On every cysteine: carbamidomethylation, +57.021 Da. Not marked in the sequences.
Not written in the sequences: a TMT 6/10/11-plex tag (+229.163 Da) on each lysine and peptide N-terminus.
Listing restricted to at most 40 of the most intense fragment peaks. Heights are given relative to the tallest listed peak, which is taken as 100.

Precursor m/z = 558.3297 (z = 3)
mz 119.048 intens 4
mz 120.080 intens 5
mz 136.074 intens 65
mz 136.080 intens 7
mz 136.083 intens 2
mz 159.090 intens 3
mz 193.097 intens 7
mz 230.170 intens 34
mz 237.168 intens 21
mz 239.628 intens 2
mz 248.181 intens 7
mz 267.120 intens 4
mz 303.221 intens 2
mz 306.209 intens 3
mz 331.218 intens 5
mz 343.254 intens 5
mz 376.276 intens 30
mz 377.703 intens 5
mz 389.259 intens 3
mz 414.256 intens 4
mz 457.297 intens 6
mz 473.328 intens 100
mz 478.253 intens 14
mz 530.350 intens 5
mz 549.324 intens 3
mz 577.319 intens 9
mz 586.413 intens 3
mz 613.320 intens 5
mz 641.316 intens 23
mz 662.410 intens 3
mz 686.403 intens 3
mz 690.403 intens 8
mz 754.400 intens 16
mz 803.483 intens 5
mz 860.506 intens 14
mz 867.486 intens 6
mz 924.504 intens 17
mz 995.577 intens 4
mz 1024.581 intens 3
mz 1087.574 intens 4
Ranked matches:
  TM[+15.9949]YLLGYIPK | 99%
Molecular formula: C74[13C]8H131N13[15N]2O19S
Calculated mass: 1671.9675 Da
Error: -0.2 ppm
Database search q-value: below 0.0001
Organism: Mus musculus
Assigned peaks:
mz 119.048 intens 4 = ?
mz 120.080 intens 5 = ?
mz 136.074 intens 65 = imm Y
mz 136.080 intens 7 = ?
mz 136.083 intens 2 = ?
mz 159.090 intens 3 = ?
mz 193.097 intens 7 = ?
mz 230.170 intens 34 = tag ion
mz 237.168 intens 21 = y2²⁺
mz 239.628 intens 2 = ?
mz 248.181 intens 7 = ?
mz 267.120 intens 4 = ?
mz 303.221 intens 2 = a1
mz 306.209 intens 3 = ?
mz 331.218 intens 5 = b1
mz 343.254 intens 5 = ?
mz 376.276 intens 30 = y1
mz 377.703 intens 5 = ?
mz 389.259 intens 3 = ?
mz 414.256 intens 4 = b2-CH4SO
mz 457.297 intens 6 = ?
mz 473.328 intens 100 = y2
mz 478.253 intens 14 = b2
mz 530.350 intens 5 = ?
mz 549.324 intens 3 = ?
mz 577.319 intens 9 = b3-CH4SO
mz 586.413 intens 3 = y3
mz 613.320 intens 5 = a3
mz 641.316 intens 23 = b3
mz 662.410 intens 3 = ?
mz 686.403 intens 3 = ?
mz 690.403 intens 8 = b4-CH4SO
mz 754.400 intens 16 = b4
mz 803.483 intens 5 = b5-CH4SO
mz 860.506 intens 14 = b6-CH4SO
mz 867.486 intens 6 = b5
mz 924.504 intens 17 = b6
mz 995.577 intens 4 = ?
mz 1024.581 intens 3 = ?
mz 1087.574 intens 4 = b7

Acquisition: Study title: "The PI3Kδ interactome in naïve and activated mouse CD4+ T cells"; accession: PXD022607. The biological source of the sample is Mus musculus. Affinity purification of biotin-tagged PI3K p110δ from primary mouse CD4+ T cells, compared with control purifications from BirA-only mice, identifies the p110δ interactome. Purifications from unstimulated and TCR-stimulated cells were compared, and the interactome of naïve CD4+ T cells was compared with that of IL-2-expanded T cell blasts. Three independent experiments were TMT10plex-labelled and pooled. The sample: material: CD4+ T cell blasts; extract: streptavidin affinity purification; mixed: p110δ-AviTag vs control pull-down, unstimulated vs TCR-stimulated. The proteins had been digested by trypsin. Measured on Q Exactive Plus (HCD).